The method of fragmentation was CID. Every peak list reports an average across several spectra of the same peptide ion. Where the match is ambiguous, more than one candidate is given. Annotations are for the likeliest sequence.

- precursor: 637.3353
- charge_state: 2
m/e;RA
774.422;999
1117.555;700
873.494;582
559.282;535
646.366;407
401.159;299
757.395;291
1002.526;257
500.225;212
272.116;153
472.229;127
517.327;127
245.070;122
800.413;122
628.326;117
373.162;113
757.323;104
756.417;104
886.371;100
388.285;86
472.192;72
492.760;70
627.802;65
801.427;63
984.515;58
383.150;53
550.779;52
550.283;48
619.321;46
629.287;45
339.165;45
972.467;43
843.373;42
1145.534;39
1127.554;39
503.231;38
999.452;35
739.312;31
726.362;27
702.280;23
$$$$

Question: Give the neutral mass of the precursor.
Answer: 1272.656 Da, i.e. (m/z − 1.00728) × 2.

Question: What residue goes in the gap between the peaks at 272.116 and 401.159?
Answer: Gap: 129.043 | Match: glutamate (E) | Residue mass: 129.043

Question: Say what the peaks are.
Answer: 388.285 [y3 +LKK] | 517.327 [y4 +E] | 646.366 [y5 +E] | 774.422 [y6 +Q] | 873.494 [y7 +V] | 1002.526 [y8 +E] | 1117.555 [y9 +D] | 559.282 [y9 2+] | 272.116 [b3 +GVD] | 401.159 [b4 +E] | 500.225 [b5 +V] | 757.323 [b7 +QE] | 886.371 [b8 +E] | 999.452 [b9 +L] | 1127.554 [b10 +K] | 756.417 [y6-H2O] | 757.395 [y6-NH3] | 984.515 [y8-H2O] | 492.760 [y8-H2O 2+] | 550.283 [y9-H2O 2+] | 383.150 [b4-H2O] | 739.312 [b7-H2O] | 373.162 [a4] | 472.229 [a5] | 628.326 [prec-H2O 2+] | 245.070 [internal DE] | 472.192 [internal DEVQ] | 550.779 [y9-H2O 2+ iso1]

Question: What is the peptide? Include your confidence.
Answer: GVDEVQEELKK
Assignment confidence: very strong

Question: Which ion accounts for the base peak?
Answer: m/z 774.422 is y6: the last 6 residues (QEELKK), charge 1+.